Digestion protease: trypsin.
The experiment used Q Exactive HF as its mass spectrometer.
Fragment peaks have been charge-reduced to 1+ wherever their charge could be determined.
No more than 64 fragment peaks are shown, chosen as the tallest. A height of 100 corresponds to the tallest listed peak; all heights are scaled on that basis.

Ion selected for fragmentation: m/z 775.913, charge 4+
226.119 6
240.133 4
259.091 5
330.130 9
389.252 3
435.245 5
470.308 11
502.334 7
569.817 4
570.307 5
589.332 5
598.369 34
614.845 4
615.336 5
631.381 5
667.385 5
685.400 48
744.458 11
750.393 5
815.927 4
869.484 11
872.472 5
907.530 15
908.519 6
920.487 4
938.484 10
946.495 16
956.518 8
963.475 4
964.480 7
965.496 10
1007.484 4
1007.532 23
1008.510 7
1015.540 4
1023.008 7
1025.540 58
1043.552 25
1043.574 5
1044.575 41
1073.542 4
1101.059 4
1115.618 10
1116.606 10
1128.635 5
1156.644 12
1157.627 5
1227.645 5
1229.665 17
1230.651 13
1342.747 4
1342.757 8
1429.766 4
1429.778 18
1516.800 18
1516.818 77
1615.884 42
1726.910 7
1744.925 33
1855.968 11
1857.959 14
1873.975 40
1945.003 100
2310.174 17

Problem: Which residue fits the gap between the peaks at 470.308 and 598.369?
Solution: For a gap of 128.061, the match is glutamine (Q), with residue mass 128.059.

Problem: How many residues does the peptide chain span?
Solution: 28 residues long.

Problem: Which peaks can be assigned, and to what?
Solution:
mz,ion
389.25,y(3)
502.33,y(4)
631.38,y(5)
744.46,y(6)
907.53,y(7)
1044.58,y(8)
1115.62,y(9)
1229.67,y(10)
615.34,y(10)^2+
1342.75,y(11)
1429.78,y(12)
1516.82,y(13)
1615.88,y(14)
1744.93,y(15)
1873.98,y(16)
1945.00,y(17)
470.31,b(4)
598.37,b(5)
685.40,b(6)
869.48,b(8)
435.25,b(8)^2+
956.52,b(9)
1043.55,b(10)
1156.64,b(11)
750.39,y(13)-NH3^2+
1726.91,y(15)-H2O
1855.97,y(16)-H2O
964.48,y(17)-NH3^2+
667.39,b(6)-H2O
1025.54,b(10)-H2O
569.82,b(11)-H2O^2+
570.31,b(11)-NH3^2+
1128.64,a(11)
259.09,internal EE
330.13,internal AEE

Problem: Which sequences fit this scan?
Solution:
- RTVLQSPSSSIAEEVSSLNAHYLELLTR: very high, 99%